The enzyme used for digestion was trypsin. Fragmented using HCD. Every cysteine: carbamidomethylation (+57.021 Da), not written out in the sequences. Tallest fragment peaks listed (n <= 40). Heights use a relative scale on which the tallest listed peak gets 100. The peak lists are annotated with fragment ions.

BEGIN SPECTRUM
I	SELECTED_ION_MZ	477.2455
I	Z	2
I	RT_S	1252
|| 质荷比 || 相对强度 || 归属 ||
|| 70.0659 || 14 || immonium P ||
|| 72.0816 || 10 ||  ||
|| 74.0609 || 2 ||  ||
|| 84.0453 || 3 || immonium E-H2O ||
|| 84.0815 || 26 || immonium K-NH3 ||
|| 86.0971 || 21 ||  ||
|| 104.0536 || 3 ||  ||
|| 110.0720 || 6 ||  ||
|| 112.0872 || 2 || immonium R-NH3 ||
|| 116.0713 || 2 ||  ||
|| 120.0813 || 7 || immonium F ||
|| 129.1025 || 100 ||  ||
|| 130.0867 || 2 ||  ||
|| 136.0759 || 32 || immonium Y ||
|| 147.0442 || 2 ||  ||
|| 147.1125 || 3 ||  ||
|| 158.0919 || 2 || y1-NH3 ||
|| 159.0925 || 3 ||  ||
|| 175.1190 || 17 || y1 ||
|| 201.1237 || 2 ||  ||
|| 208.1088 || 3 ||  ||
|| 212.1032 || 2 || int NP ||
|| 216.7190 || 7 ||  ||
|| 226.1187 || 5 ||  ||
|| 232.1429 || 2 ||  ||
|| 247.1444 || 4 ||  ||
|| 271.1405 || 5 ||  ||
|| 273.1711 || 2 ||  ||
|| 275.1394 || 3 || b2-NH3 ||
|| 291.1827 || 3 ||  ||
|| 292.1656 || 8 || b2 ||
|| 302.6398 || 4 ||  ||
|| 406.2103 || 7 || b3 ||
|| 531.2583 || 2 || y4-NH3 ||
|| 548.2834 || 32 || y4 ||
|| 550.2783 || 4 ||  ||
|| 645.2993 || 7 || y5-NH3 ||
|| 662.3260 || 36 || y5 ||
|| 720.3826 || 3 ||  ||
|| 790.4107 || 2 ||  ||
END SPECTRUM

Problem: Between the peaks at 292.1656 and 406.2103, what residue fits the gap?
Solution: The spacing of 114.0447 matches asparagine (N), whose residue mass is 114.0429.

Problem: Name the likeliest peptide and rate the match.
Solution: YKNPFER - 99%

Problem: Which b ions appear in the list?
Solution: b2 and b3.

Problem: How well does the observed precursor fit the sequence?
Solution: Error in ppm: -0.2 (calculated m/z 477.2456).

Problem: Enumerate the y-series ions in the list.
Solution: y1, y4 and y5.

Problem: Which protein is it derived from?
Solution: DnaJ subfamily A (EmuJ_000101800, A0A087VYQ3), residues 313 to 319.